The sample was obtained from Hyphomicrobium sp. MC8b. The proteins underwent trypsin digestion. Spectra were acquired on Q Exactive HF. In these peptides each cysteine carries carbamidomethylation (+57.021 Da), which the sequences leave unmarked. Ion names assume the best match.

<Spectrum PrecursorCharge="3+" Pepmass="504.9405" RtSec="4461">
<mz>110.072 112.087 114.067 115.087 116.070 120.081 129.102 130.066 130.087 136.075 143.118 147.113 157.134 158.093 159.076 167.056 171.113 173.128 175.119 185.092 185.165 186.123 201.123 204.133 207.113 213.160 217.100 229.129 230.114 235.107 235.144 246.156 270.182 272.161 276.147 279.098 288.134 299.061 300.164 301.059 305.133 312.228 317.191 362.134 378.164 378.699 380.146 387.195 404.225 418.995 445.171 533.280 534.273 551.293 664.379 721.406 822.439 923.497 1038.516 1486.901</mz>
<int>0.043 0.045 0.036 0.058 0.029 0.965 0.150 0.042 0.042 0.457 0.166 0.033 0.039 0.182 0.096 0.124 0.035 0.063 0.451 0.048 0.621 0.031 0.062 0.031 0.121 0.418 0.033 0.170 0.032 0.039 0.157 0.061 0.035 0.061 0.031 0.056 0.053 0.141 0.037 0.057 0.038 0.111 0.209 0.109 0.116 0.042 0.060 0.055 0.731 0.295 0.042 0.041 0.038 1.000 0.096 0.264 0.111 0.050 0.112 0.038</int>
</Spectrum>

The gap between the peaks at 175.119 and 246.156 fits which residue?
Spacing 71.037 -> alanine (A), residue mass 71.037.

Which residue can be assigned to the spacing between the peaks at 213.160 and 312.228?
The separation is 99.068, consistent with valine (V) at residue mass 99.068.

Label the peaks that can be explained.
175.119 = y1, 246.156 = y2, 317.191 = y3, 404.225 = y4, 551.293 = y5, 276.147 = y5 2+, 664.379 = y6, 721.406 = y7, 822.439 = y8, 923.497 = y9, 1038.516 = y10, 213.160 = b2, 312.228 = b3, 158.093 = y1-NH3, 229.129 = y2-NH3, 300.164 = y3-NH3, 387.195 = y4-NH3, 533.280 = y5-H2O, 534.273 = y5-NH3, 185.165 = a2, 143.118 = internal-GI-CO, 159.076 = internal-TG, 171.113 = internal-GI, 207.113 = internal-FS-CO, 230.114 = internal-SAA, 235.107 = internal-FS, 272.161 = internal-TGI, 279.098 = internal-YD, 362.134 = internal-YDT-H2O, 378.164 = internal-VYD, 380.146 = internal-YDT, 112.087 = imm R-NH3, 120.081 = imm F, 136.075 = imm Y

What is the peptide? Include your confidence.
IVVYDTTGIFSAAR
Probability: 99%
Runners-up: none found

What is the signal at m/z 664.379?
Ion y6 is the peak at m/z 664.379: the last 6 residues (IFSAAR), charge 1+.

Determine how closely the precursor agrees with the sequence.
Compared with the calculated m/z (504.9401), the error amounts to +0.8 ppm.